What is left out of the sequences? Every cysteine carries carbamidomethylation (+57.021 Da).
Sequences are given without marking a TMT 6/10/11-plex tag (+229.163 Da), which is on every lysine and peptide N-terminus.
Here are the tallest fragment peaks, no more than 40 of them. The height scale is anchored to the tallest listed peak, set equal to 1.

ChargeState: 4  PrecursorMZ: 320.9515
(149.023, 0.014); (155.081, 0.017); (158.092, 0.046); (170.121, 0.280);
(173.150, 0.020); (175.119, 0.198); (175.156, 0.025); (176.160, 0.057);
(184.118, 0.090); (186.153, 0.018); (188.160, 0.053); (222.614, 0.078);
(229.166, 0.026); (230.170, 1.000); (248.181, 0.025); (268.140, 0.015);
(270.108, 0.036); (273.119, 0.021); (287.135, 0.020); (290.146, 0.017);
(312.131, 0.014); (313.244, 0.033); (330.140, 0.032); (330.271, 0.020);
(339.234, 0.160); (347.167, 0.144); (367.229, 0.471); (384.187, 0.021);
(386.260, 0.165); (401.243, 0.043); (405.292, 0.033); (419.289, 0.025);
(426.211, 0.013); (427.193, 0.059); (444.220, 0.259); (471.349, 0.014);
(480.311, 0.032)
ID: HLKPGDR, probability 99%
PTMs: only the fixed ones | Chemical formula: C51[13C]8H99N15[15N]2O14 | Calculated monoisotopic mass: 1279.7766 Da | Share of listed intensity explained: 77% | Bonds covered: 6 of 6 | Protein match: Sorbitol dehydrogenase (SORD, Q00796) | Protein's organism: Homo sapiens | Residues whose order the peaks leave open: none
Assigned peaks:
m/z 155.081: PG internal
m/z 158.092: y1-NH3
m/z 175.119: y1
m/z 184.118: b1²⁺
m/z 222.614: y4²⁺
m/z 230.170: cleaved tag
m/z 270.108: PGD internal
m/z 273.119: y2-NH3
m/z 290.146: y2
m/z 330.140: y3-NH3
m/z 339.234: a1
m/z 347.167: y3
m/z 367.229: b1
m/z 401.243: y5²⁺
m/z 419.289: b3²⁺
m/z 426.211: y4-H2O
m/z 427.193: y4-NH3
m/z 444.220: y4
m/z 471.349: LK internal
m/z 480.311: b2

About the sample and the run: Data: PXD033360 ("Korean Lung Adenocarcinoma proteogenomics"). Taxon: Homo sapiens. Sample details: material: lung tissue; clinical group: never-smoker lung adenocarcinoma without EGFR or ALK alteration; extract: tryptic peptides, high-pH reversed-phase fraction, global proteome; fraction: 11. The enzyme used for digestion was trypsin. The measurements used Q Exactive as the mass spectrometer and HCD for fragmentation.